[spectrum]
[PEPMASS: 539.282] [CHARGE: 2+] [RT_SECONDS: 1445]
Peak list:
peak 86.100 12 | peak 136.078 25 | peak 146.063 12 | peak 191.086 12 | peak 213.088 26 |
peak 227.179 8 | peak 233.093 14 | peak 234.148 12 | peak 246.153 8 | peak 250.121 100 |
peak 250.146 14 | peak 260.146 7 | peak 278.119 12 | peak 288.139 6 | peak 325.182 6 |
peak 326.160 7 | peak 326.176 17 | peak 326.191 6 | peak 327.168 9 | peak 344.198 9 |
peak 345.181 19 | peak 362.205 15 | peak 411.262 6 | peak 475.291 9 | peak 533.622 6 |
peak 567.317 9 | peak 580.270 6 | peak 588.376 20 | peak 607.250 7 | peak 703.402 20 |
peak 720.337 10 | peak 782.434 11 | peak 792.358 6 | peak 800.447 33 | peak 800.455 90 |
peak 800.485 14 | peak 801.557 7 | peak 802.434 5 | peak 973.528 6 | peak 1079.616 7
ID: NYPDIIQSK
Confidence: 0.99
Alternatives: nothing close
Elemental formula: C48H76N12O16; Calculated monoisotopic mass: 1076.5502 Da; Bonds covered: 6 of 8; Organism: Schistosoma haematobium; Measured neutral mass: 1076.549 Da; Order not shown by the fragments: N1-Y2, S8-K9
Fragment annotation: 136.08 is immonium Y | 213.09 is internal PD | 227.18 is internal II | 234.15 is y2 | 250.12 is a2 | 278.12 is b2 | 344.20 is y3-H2O | 345.18 is y3-NH3 | 362.21 is y3 | 475.29 is y4 | 567.32 is internal PDIIQ | 588.38 is y5 | 703.40 is y6 | 782.43 is y7-H2O | 800.46 is y7

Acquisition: The sample was obtained from Schistosoma haematobium. First in-depth proteomic characterisation of Schistosoma haematobium extracts that interact with the host: adult excretory/secretory products, adult tegument, egg excretory/secretory products and soluble egg antigens. Adult ES, tegument and egg ES were fractionated by OFFGEL electrophoresis into 24 fractions per replicate, while soluble egg antigen samples were digested in solution; numbers of replicates differ between extracts. Sample conditions: run type: fraction series; strain: Egyptian strain; extract: OFFGEL fraction, trypsin digest; fraction: 8. Proteolysis was carried out with trypsin. Instrument = TripleTOF 5600.